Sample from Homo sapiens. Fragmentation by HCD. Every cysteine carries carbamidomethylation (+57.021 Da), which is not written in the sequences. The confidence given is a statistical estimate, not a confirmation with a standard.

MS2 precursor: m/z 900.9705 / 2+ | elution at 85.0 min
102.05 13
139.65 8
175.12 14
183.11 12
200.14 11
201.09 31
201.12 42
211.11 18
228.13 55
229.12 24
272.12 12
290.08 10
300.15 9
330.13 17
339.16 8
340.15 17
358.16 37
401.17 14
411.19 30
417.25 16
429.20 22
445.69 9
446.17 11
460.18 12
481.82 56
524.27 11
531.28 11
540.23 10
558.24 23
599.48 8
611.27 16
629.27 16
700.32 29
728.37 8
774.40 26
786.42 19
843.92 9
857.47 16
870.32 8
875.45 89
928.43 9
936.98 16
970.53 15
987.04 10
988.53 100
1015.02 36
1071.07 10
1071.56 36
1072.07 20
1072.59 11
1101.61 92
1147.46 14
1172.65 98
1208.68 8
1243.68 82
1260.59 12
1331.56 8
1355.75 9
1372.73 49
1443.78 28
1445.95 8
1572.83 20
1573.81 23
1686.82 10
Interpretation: Q(+0.98)VEAEAALLTEEVLER (confidence 99%)
Modified residues: deamidation on Q1; Calculated monoisotopic mass: 1799.9153 Da; Bond coverage: 11 of 15; From protein: A-kinase anchor protein 12 (AKAP12, Q02952); Neutral mass: 1799.926 Da
Annotation: a1 (102.05); y1 (175.12); int(EA) (201.09); a2 (201.12); b2-H2O (211.11); b2 (229.12); int(AEA) (272.12); int(VEA) (300.15); int(EAE) (330.13); b3-H2O (340.15); b3 (358.16); b4-H2O (411.19); y3 (417.25); b4 (429.20); b5-H2O (540.23); b5 (558.24); b6-H2O (611.27); b6 (629.27); b7 (700.32); y6 (774.40); y7 (875.45); y8-H2O (970.53); y8 (988.53); y9 (1101.61); y10 (1172.65); y11 (1243.68); y12 (1372.73); y13 (1443.78); y14 (1572.83)